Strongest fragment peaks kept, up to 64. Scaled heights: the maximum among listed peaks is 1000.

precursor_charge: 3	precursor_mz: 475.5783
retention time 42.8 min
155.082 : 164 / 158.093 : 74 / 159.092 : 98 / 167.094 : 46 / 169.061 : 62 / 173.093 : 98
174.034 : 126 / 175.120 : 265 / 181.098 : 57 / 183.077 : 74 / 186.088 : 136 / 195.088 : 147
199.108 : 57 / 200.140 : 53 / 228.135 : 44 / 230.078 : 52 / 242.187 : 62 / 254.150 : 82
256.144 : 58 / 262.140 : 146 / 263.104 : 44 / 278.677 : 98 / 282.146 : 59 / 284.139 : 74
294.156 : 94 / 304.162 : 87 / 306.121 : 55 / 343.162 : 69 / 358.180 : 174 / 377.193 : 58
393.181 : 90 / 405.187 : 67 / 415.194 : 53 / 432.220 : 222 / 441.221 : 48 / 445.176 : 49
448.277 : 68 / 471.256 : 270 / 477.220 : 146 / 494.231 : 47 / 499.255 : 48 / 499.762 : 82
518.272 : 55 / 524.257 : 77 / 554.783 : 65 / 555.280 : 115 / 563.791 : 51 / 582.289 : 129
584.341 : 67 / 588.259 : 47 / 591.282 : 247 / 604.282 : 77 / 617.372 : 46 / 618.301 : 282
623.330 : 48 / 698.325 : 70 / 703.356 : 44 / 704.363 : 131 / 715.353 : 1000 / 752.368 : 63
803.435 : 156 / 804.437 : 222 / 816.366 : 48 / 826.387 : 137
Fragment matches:
262.140	y2
393.181	y3
494.231	y4
591.282	y5
704.363	y6
803.435	y7
499.255	y9++
554.783	y10-NH3++
183.077	b2-H2O
282.146	b3-H2O
604.282	b6-H2O
703.356	b7-H2O
173.093	a2
Best match: EAVQGHVLPTMDK
Posterior probability: 0.99
Modifications: none | Chemical formula: C61H101N17O20S | Backbone bonds with an ion: 7 of 12 | Observed mass: 1423.713 Da | Stretches of unproven order: E1-Q4, G5-H6, D12-K13
Probably mixed in: LKNDIQPWQER (3+, m/z 476.25): y1 175.120, b2 242.187, y2 304.162, y3 432.220, b4 471.256, b5 584.341, y4 618.301, y5 715.353

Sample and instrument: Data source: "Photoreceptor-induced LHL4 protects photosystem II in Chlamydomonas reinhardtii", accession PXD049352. Origin (species): Chlamydomonas reinhardtii. Digestion was done with trypsin. Data acquired on Orbitrap Exploris 480.